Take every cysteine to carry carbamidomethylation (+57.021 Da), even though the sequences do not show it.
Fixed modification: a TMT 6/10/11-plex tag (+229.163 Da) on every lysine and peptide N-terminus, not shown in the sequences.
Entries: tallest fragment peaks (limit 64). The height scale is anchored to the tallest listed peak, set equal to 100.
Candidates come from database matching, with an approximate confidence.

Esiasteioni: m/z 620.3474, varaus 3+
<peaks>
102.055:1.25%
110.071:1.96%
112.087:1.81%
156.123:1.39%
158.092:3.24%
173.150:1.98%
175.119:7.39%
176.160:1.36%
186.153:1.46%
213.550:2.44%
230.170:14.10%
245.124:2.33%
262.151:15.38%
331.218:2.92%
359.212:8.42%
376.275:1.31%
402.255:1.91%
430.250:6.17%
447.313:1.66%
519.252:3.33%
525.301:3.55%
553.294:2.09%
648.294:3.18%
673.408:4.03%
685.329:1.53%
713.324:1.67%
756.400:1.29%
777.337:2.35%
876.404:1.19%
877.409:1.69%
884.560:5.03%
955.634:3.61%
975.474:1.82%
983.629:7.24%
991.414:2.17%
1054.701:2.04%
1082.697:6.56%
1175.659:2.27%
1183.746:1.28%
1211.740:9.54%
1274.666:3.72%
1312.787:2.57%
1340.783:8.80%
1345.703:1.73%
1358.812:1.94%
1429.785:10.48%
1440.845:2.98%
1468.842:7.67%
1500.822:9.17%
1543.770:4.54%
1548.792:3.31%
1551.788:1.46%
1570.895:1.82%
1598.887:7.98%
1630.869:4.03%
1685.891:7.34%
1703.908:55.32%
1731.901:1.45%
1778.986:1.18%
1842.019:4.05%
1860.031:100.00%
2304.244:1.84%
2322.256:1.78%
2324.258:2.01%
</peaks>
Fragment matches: 102.055 [Imm-E], 112.087 [Imm-R-NH3], 158.092 [y1-NH3], 175.119 [y1], 230.170 [tag ion], 245.124 [y2-NH3], 262.151 [y2], 331.218 [a1], 359.212 [b1], 402.255 [a2], 430.250 [b2], 519.252 [y4], 648.294 [y5], 777.337 [y6], 876.404 [y7], 884.560 [b4], 955.634 [a5], 975.474 [y8], 983.629 [b5], 1054.701 [a6], 1082.697 [b6], 1183.746 [a7], 1211.740 [b7], 1312.787 [a8], 1340.783 [b8], 1429.785 [y10], 1440.845 [a9], 1468.842 [b9], 1500.822 [y11]
Peptide: EAPKVVEEQESR (0.99)
Mods: only the fixed ones
Elemental formula: C74[13C]8H137N19[15N]2O27
Error: +0.1 ppm
Intensity explained: 39%
Bond coverage: 10 of 11
Neutral mass: 1858.020 Da
Order taken from the database: P3-K4

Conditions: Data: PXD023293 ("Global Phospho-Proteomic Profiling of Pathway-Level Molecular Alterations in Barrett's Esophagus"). Organism: Homo sapiens. Experimental condition: material: esophageal biopsy; multiplexed: Barrett's esophagus, paired adjacent normal and non-Barrett's control biopsies. Peptides were produced with trypsin as the protease. The spectra were recorded on Q Exactive HF-X. The software merged each recognised isotope cluster into one peak at charge 1.